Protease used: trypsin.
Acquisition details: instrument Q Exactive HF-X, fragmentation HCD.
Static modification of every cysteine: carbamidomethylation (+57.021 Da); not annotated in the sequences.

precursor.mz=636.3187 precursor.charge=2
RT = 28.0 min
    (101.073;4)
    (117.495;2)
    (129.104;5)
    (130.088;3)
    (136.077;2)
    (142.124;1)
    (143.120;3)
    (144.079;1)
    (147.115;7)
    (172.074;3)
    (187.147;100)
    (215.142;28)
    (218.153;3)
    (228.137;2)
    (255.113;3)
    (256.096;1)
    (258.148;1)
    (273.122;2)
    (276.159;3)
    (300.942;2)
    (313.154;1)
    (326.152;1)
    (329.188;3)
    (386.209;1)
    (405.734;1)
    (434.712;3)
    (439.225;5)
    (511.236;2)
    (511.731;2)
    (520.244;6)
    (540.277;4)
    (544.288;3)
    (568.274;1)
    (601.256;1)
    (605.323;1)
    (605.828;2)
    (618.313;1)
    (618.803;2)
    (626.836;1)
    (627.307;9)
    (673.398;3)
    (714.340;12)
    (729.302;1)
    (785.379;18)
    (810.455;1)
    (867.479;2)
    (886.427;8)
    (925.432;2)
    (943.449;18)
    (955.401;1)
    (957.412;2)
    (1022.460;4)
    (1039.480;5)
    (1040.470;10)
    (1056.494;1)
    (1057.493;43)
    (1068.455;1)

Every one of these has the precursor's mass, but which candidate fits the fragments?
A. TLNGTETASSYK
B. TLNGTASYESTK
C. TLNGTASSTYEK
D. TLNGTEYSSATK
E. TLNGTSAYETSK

Answer: C
Matched b and y ions per candidate: 8 for A, 10 for B, 13 for C, 8 for D and 9 for E.

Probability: 99%
Assigned peaks: y1-H2O 129.104, y1-NH3 130.088, Y immonium 136.077, internal NG-CO 144.079, y1 147.115, internal NG 172.074, a2 187.147, b2 215.142, internal LN 228.137, internal NGT-H2O 255.113, y2-H2O 258.148, internal NGT 273.122, y2 276.159, b3 329.188, b4 386.209, y8-H2O(2+) 434.712, y3 439.225, y10-H2O(2+) 520.244, y4 540.277, y5 627.307, y6 714.340, y7 785.379, y8 886.427, y9-H2O 925.432, y9 943.449, y10-H2O 1039.480, y10-NH3 1040.470, y10 1057.493